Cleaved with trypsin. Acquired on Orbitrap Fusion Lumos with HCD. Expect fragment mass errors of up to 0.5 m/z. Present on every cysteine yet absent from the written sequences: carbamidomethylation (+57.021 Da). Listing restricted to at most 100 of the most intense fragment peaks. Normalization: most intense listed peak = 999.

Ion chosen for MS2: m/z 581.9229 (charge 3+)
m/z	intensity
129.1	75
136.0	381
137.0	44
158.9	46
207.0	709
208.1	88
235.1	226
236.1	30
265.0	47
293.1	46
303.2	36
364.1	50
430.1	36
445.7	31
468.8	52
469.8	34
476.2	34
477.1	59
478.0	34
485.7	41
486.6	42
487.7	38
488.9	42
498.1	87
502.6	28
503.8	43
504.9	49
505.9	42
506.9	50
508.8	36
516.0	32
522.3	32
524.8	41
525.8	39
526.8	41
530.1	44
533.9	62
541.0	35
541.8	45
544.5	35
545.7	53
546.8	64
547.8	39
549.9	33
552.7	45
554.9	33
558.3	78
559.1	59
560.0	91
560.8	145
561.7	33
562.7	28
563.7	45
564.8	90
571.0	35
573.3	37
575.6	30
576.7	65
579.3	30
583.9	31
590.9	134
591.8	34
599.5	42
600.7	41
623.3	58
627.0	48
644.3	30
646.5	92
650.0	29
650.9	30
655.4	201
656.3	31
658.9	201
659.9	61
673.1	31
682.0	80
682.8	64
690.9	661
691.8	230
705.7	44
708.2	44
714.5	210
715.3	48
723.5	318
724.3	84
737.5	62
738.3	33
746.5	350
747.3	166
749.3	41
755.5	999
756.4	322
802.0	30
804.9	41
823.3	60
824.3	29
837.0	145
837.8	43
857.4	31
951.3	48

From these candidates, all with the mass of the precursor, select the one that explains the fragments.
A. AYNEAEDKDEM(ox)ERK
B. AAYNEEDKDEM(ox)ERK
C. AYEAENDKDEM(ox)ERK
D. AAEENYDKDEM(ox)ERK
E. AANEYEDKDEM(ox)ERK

C.

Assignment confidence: 0.99
Fragment annotation: 303.2 -> y2, 579.3 -> y4, 823.3 -> y6, 590.9 -> y9 2+, 655.4 -> y10 2+, 690.9 -> y11 2+, 755.5 -> y12 2+, 837.0 -> y13 2+, 235.1 -> b2, 364.1 -> b3, 646.5 -> y10-H2O 2+, 746.5 -> y12-H2O 2+, 498.1 -> y12-H2O 3+, 207.0 -> a2, 136.0 -> imm Y, 824.3 -> y6 M+1